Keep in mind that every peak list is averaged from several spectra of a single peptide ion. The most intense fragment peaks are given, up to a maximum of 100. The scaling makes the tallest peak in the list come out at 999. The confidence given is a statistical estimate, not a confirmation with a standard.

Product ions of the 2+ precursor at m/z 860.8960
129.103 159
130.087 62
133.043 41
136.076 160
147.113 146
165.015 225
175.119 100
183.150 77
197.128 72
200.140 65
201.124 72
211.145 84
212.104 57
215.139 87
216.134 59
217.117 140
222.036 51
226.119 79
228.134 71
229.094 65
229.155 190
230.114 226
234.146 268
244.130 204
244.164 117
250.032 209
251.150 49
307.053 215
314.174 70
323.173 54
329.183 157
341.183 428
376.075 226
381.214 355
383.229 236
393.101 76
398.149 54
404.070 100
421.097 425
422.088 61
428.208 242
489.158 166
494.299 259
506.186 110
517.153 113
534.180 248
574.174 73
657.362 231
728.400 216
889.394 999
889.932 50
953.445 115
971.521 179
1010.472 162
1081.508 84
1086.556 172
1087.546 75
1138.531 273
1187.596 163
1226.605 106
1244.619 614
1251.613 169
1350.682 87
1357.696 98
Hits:
* C[+31.9898]GGNLGTDGSVAYLFSK (very high, 99%)
Elemental formula: C73H113N19O27S; Calculated monoisotopic mass: 1719.7774 Da; Intensity explained: 36%; Bond coverage: 11 of 16; From protein: Probable transcriptional regulatory protein YebC (yebC, P0A8A0); Organism: Escherichia coli
Fragment matches:
| m/z | ion |
|---|---|
| 147.113 | y_1 |
| 234.146 | y_2 |
| 381.214 | y_3 |
| 494.299 | y_4 |
| 657.362 | y_5 |
| 728.400 | y_6 |
| 971.521 | y_9 |
| 1086.556 | y_10 |
| 1187.596 | y_11 |
| 1244.619 | y_12 |
| 1357.696 | y_13 |
| 129.103 | y_1-H2O |
| 130.087 | y_1-NH3 |
| 216.134 | y_2-H2O |
| 217.117 | y_2-NH3 |
| 1226.605 | y_12-H2O |
| 226.119 | int GSV-H2O |
| 229.094 | int GGN |
| 244.130 | int GSV |
| 136.076 | immonium Y |
| 1087.546 | y_10 isotope |

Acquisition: Sampled organism(s): Escherichia coli. Fragmentation was carried out by HCD.